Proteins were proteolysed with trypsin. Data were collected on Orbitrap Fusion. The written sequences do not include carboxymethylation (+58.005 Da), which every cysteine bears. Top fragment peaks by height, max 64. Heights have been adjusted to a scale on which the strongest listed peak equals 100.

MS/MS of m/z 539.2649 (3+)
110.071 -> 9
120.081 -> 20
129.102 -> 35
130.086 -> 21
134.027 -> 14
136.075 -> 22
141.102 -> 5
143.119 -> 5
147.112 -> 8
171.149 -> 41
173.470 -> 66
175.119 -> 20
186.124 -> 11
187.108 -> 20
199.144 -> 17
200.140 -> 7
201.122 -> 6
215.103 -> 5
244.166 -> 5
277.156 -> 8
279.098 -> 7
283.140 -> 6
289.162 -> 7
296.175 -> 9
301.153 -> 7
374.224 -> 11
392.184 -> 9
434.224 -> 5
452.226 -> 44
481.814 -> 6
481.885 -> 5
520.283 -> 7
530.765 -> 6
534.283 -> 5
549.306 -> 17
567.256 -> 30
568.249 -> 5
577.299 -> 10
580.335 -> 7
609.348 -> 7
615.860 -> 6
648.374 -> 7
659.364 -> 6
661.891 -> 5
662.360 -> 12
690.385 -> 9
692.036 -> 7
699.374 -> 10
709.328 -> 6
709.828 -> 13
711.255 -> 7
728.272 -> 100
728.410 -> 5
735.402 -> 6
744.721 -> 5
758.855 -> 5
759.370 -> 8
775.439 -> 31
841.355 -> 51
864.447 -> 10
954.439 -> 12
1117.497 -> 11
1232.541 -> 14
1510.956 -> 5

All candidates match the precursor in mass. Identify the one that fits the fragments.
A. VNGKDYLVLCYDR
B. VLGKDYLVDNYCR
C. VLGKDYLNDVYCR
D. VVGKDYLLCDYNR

Answer: D, VVGKDYLLCDYNR. Matched b and y ion counts: 2 for A, 3 for B, 2 for C and 14 for D.

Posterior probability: 99%
Assignments: 175.119: y1; 289.162: y2; 452.226: y3; 567.256: y4; 728.272: y5; 841.355: y6; 954.439: y7; 1117.497: y8; 1232.541: y9; 709.328: y11²⁺; 758.855: y12²⁺; 199.144: b2; 662.360: b6; 775.439: b7; 171.149: a2; 186.124: int. GK; 277.156: int. YL; 279.098: int. DY; 301.153: int. GKD; 392.184: int. DYL; 136.075: immonium Y